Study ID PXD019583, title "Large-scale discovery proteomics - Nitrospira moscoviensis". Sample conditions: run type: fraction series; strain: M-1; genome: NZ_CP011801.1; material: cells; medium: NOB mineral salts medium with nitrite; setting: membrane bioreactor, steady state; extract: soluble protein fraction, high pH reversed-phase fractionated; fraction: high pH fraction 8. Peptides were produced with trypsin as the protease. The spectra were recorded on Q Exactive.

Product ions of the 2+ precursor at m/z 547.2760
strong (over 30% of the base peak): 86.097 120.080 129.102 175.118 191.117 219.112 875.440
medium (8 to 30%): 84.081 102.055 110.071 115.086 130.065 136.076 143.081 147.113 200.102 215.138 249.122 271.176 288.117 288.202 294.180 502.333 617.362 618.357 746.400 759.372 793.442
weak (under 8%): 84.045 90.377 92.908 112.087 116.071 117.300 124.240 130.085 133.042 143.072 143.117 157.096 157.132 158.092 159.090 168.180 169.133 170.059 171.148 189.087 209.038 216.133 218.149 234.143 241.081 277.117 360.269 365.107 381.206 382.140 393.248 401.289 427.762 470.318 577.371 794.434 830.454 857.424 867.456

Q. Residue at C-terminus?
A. Arginine, i.e. R.

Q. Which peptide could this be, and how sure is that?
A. AFEEDTLLR
Est. probability: 0.99

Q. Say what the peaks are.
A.
m/z 175.12: y_1
m/z 288.20: y_2
m/z 401.29: y_3
m/z 502.33: y_4
m/z 617.36: y_5
m/z 746.40: y_6
m/z 875.44: y_7
m/z 219.11: b_2
m/z 158.09: y_1-17
m/z 271.18: y_2-17
m/z 857.42: y_7-18
m/z 191.12: a_2
m/z 215.14: int. TL
m/z 249.12: int. FE-28
m/z 277.12: int. FE
m/z 84.05: imm. E-18
m/z 86.10: imm. L/I
m/z 102.06: imm. E
m/z 112.09: imm. R-17
m/z 120.08: imm. F
Likely interfering peptide: AAGVSEALVFK, 2+, precursor 546.31. Ions: b_2 143.08, y_1 147.11, b_3 200.10, y_2 294.18, y_3 393.25, y_5 577.37, y_7 793.44